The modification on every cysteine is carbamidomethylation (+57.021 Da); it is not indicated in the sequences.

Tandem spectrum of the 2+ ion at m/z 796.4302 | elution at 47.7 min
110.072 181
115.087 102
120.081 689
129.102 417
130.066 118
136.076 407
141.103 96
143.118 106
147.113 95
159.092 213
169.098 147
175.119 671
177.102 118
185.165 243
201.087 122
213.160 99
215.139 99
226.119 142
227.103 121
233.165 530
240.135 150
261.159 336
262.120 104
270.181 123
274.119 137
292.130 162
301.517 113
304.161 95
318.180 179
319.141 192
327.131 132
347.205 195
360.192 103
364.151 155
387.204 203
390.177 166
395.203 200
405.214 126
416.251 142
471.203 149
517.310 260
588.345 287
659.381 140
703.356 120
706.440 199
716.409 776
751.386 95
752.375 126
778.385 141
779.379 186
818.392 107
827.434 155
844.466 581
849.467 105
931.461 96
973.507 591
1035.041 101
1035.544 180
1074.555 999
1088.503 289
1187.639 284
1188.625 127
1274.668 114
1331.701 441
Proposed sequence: LFGSLTEQGAAGLTAR
Confidence: very strong, 99%
Modified residues: none; Formula: C69H114N20O23; Precursor error: +5.8 ppm; Matched intensity: 55%; Cleavages seen: 12 of 15; Observed mass: 1590.846 Da
Peaks accounted for: 120.081 F immonium, 175.119 y_1, 215.139 internal LT, 233.165 a_2, 261.159 b_2, 274.119 internal FGS-18, 292.130 internal FGS, 318.180 b_3, 347.205 y_3, 387.204 b_4-18, 405.214 b_4, 517.310 y_5, 588.345 y_6, 659.381 y_7, 716.409 y_8, 827.434 y_9-17, 844.466 y_9, 973.507 y_10, 1074.555 y_11, 1187.639 y_12, 1274.668 y_13, 1331.701 y_14

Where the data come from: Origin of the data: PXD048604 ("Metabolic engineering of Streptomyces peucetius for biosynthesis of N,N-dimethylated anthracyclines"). The sample analysed here came from Streptomyces peucetius subsp. caesius. The digestion used trypsin. These are HCD spectra acquired on Q Exactive HF.